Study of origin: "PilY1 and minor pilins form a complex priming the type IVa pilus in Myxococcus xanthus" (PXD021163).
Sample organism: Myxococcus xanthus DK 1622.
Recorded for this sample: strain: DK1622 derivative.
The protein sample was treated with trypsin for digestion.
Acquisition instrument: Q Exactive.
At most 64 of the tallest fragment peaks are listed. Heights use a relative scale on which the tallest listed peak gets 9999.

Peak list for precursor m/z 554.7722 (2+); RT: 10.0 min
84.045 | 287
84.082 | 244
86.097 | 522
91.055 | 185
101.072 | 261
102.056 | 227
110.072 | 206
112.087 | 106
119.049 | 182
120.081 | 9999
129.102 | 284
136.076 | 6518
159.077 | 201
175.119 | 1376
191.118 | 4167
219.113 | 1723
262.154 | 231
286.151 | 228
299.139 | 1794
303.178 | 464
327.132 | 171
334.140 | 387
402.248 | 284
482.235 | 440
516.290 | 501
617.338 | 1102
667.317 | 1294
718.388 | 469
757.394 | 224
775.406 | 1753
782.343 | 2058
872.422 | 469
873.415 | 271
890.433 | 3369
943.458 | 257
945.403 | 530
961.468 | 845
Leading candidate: FADGTTNVQR
Assignment confidence: secure, 99%
Modifications: none; Chemical formula: C46H73N15O17; Precursor error: -0.9 ppm; Share of listed intensity explained: 66%; Bond coverage: 9 of 9; Source protein: AsmA family protein (MXAN_0182, Q1DFV8); Location: 129-138; Species: Myxococcus xanthus; Residues whose order the peaks leave open: none
Peak labels:
175.12	y_1 +R
303.18	y_2 +Q
402.25	y_3 +V
516.29	y_4 +N
617.34	y_5 +T
718.39	y_6 +T
775.41	y_7 +G
890.43	y_8 +D
961.47	y_9 +A
219.11	b_2 +FA
334.14	b_3 +D
286.15	y_2-NH3
757.39	y_7-H2O
872.42	y_8-H2O
873.42	y_8-NH3
943.46	y_9-H2O
191.12	a_2
159.08	internal GT
84.05	imm(Q-NH3)
101.07	imm(Q)
112.09	imm(R-NH3)
120.08	imm(F)
Probably co-isolated: YYDGQGYSR [z=2] - y_2 262.15, b_2 327.13, y_4 482.24, y_6 667.32, y_7 782.34, y_8 945.40